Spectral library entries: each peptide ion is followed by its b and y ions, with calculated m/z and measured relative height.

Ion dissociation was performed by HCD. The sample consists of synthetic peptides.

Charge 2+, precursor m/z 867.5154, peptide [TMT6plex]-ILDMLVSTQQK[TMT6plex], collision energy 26
(343.254,46) "b1"
(376.276,33) "y1"
(456.338,27) "b2"
(504.334,23) "y2"
(571.365,100) "b3"
(632.393,15) "y3"
(702.406,27) "b4"
(733.441,20) "y4"
(815.490,44) "b5"
(820.473,76) "y5"
(914.558,55) "b6"
(919.541,38) "y6"
(1001.590,14) "b7"
(1032.625,21) "y7"
(1102.638,6) "b8"
(1163.666,84) "y8"
(1230.697,9) "b9"
(1278.693,26) "y9"
(1358.755,13) "b10"
(1391.777,41) "y10"

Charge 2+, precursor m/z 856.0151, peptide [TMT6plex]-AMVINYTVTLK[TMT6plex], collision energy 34
(301.207,52) "b1"
(376.276,75) "y1"
(432.248,84) "b2"
(489.360,32) "y2"
(531.316,100) "b3"
(590.407,55) "y3"
(644.400,55) "b4"
(689.476,26) "y4"
(758.443,43) "b5"
(790.524,33) "y5"
(921.507,27) "b6"
(953.587,21) "y6"
(1022.554,21) "b7"
(1067.630,39) "y7"
(1121.623,11) "b8"
(1180.714,28) "y8"
(1222.670,9) "b9"
(1279.782,9) "y9"
(1410.823,8) "y10"

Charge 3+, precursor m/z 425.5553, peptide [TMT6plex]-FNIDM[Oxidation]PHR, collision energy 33
(156.593,1) "y2^2+"
(175.119,38) "y1"
(205.119,13) "y3^2+"
(278.637,1) "y4^2+"
(312.178,15) "y2"
(377.239,24) "b1"
(409.231,69) "y3"
(491.282,100) "b2"
(556.266,8) "y4"
(604.366,21) "b3"
(671.293,6) "y5"
(719.393,45) "b4"
(866.428,1) "b5"

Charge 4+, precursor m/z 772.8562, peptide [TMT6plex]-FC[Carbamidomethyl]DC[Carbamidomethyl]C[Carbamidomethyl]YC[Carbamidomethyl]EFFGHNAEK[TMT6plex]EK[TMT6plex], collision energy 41
(376.276,49) "y1"
(377.239,27) "b1"
(431.792,19) "y3^2+"
(438.591,12) "y7^3+"
(457.598,3) "y8^3+"
(496.313,12) "y4^2+"
(505.318,23) "y2"
(531.832,32) "y5^2+"
(537.269,28) "b2"
(588.853,67) "y6^2+"
(652.296,100) "b3"
(657.383,29) "y7^2+"
(685.893,50) "y8^2+"
(759.427,32) "y9^2+"
(812.327,49) "b4"
(832.962,14) "y10^2+"
(862.576,6) "y3"
(897.483,9) "y11^2+"
(972.357,48) "b5"
(977.498,5) "y12^2+"
(991.619,4) "y4"
(1062.656,8) "y5"
(1135.421,17) "b6"
(1176.699,8) "y6"
(1295.452,6) "b7"
(1424.494,7) "b8"

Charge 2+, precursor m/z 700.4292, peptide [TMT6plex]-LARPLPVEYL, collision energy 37
(132.102,8) "y1"
(295.165,19) "y2"
(343.254,11) "b1"
(390.768,10) "b5^2+"
(414.291,4) "b2"
(424.208,1) "y3"
(439.295,11) "b6^2+"
(488.829,17) "b7^2+"
(553.350,100) "b8^2+"
(570.393,7) "b3"
(620.329,7) "y5"
(634.882,27) "b9^2+"
(780.529,6) "b5"
(976.651,6) "b7"
(1057.604,6) "y9"
(1105.693,16) "b8"
(1268.756,1) "b9"

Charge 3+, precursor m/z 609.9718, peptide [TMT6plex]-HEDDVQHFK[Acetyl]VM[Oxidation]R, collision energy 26
(175.119,44) "y1"
(363.666,38) "b4^2+"
(413.201,18) "b5^2+"
(438.231,79) "y6^2+"
(477.230,45) "b6^2+"
(496.272,29) "b2"
(502.261,23) "y7^2+"
(545.759,92) "b7^2+"
(551.795,62) "y8^2+"
(591.328,34) "y4"
(611.299,45) "b3"
(619.294,25) "b8^2+"
(704.346,44) "b9^2+"
(726.326,100) "b4"
(738.397,61) "y5"
(825.394,52) "b5"
(827.398,46) "b11^2+"
(875.456,62) "y6"
(953.453,64) "b6"

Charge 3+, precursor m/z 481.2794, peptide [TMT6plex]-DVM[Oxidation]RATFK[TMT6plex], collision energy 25
(262.176,9) "y2^2+"
(345.197,70) "b1"
(374.205,62) "b4^2+"
(376.276,83) "y1"
(409.723,14) "b5^2+"
(426.269,15) "y5^2+"
(444.266,15) "b2"
(523.344,58) "y2"
(533.781,10) "b7^2+"
(549.321,100) "y7^2+"
(591.301,10) "b3"
(624.392,52) "y3"
(695.429,57) "y4"

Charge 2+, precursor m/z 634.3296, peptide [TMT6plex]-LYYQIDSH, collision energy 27
(156.077,100) "y1"
(243.109,82) "y2"
(343.254,11) "b1"
(358.136,30) "y3"
(471.220,14) "y4"
(506.318,15) "b2"
(669.381,15) "b3"
(797.440,30) "b4"
(910.524,20) "b5"
(1025.551,83) "b6"
(1112.583,65) "b7"

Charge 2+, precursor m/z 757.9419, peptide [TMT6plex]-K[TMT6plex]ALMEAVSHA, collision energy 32
(227.114,80) "y2"
(314.146,55) "y3"
(413.214,10) "y4"
(484.251,9) "y5"
(516.320,47) "b5^2+"
(551.838,100) "b6^2+"
(601.373,77) "b7^2+"
(613.294,4) "y6"
(644.889,88) "b8^2+"
(658.465,17) "b2"
(713.418,54) "b9^2+"
(771.549,18) "b3"
(902.590,10) "b4"
(1031.632,34) "b5"
(1102.669,51) "b6"
(1201.738,42) "b7"
(1288.770,35) "b8"